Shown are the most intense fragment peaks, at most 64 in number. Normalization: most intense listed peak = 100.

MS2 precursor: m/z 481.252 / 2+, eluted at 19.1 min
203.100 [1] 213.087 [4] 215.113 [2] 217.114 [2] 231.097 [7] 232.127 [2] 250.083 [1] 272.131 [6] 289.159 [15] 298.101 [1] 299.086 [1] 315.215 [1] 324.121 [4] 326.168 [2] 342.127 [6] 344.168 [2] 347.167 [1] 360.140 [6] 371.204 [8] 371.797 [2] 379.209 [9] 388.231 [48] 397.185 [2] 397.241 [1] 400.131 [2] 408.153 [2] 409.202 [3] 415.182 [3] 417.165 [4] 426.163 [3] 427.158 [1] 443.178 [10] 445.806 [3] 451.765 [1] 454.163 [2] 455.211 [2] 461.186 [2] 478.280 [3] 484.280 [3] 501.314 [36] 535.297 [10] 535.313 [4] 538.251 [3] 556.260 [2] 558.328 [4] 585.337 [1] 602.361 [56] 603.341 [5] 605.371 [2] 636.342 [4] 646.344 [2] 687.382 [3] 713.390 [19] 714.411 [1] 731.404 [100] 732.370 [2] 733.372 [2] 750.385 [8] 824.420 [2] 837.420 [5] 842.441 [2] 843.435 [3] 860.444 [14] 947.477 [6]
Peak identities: a(2) 203.100; b(2)-H2O 213.087; y(2)-NH3 215.113; b(2) 231.097; y(3)-NH3 272.131; y(3) 289.159; b(3)-H2O 342.127; b(3) 360.140; y(4)-NH3 371.204; y(4) 388.231; b(4)-H2O 443.178; b(4) 461.186; y(5) 501.314; b(5)-H2O 556.260; y(6)-NH3 585.337; y(6) 602.361; y(7)-H2O 713.390; y(7) 731.404; y(8)-H2O 842.441; y(8) 860.444
Rank 1: TEETIVGGR
Match probability: 99%
Modified residues: none | Monoisotopic mass: 960.4876 Da | Share of listed intensity explained: 73% | Bonds covered: 6 of 8 | Source protein: 2-oxoacid ferredoxin oxidoreductase Vor (vor, A0A0H3CCR2) | Protein positions: 774-782 | Taxon: Caulobacter vibrioides | Measured neutral mass: 960.489 Da | Order not fixed by the main ion series: G7-R9

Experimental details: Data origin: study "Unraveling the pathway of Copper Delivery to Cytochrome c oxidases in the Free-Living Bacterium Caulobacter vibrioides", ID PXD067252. This sample is of Caulobacter vibrioides NA1000 origin. Experimental condition: strain: NA1000; material: whole cells. The digest was prepared with trypsin. Measurements were performed with timsTOF Pro as the instrument.